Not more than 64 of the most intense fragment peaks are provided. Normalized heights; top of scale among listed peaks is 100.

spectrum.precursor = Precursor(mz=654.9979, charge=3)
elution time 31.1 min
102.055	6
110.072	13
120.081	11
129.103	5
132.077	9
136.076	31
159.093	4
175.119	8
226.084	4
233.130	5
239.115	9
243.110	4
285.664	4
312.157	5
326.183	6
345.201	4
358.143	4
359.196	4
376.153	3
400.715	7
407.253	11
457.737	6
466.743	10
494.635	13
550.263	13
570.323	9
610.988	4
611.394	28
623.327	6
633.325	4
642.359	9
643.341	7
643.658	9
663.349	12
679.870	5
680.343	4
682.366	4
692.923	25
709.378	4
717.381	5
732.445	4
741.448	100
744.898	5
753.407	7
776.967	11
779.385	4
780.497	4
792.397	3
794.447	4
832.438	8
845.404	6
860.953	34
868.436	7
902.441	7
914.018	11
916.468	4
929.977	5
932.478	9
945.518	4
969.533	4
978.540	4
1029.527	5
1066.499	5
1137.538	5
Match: RIHYFTNYGEGLWHVA 70%
Marked peaks: 102.055: imm(E), 110.072: imm(H), 120.081: imm(F), 136.076: imm(Y), 159.093: imm(W), 285.664: b4++, 326.183: y3, 359.196: b5++, 400.715: b6-H2O++, 407.253: b3, 457.737: b7-H2O++, 466.743: b7++, 570.323: b4, 682.366: y6, 717.381: b5, 868.436: y8, 932.478: b7

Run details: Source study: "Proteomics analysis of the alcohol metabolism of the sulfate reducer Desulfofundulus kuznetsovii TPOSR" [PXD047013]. Biological source: Desulfofundulus sp. TPOSR. Recorded for this sample: strain: TPOSR (DSM 110707); genome: GCF_011393055.1; material: cells; treatment: lactate (20 mM) as electron donor; time: mid-exponential phase. Digested with trypsin. Instrument used: Orbitrap Exploris 480. Fragmentation used: HCD.